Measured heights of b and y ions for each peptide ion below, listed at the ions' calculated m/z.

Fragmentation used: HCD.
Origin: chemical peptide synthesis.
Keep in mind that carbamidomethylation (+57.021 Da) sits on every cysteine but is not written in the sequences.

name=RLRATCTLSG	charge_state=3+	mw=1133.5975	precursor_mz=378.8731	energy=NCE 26
# mass	Abund	label
163.071	47	y2
299.693	5	b5^2
379.708	17	b6^2
430.232	100	b7^2
486.774	60	b8^2
530.290	23	b9^2

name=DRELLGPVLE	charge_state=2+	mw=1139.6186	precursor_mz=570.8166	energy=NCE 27
# mass	Abund	label
148.060	18	y1
261.145	39	y2
272.135	1	b2
342.687	1	b6^2
391.214	18	b7^2
401.178	1	b3
440.748	9	b8^2
457.266	4	y4
497.290	3	b9^2
514.287	7	y5
627.346	19	b5
684.367	27	b6
781.420	1	b7
880.489	100	b8
993.573	22	b9

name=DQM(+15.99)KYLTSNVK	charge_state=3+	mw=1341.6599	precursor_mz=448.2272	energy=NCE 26
# mass	Abund	label
147.113	9	y1
244.093	12	b2
246.181	4	y2
274.656	6	y5^2
341.647	2	b5^2
360.224	4	y3
391.128	4	b3
447.256	31	y4
476.777	4	y8^2
519.223	10	b4
548.304	100	y5
550.294	24	y9^2
661.388	24	y6
682.286	26	b5
795.371	2	b6
824.451	11	y7

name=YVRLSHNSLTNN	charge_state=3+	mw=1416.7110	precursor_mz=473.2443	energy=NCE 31
# mass	Abund	label
133.061	35	y1
247.104	3	y2
378.711	11	b6^2
419.240	3	b3
435.733	50	b7^2
461.235	3	y4
479.249	100	b8^2
532.324	2	b4
535.791	15	b9^2
586.315	4	b10^2
619.356	6	b5
643.336	5	b11^2
756.415	17	b6
870.458	4	b7
957.490	3	b8

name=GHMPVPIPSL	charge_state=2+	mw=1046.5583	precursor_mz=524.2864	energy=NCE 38
# mass	Abund	label
110.071	4	immonium H
132.102	8	y1
195.088	57	b2
219.134	31	y2
310.155	11	b6^2
316.187	100	y3
326.128	72	b3
423.181	14	b4
522.249	45	b5
619.302	8	b6
732.386	16	b7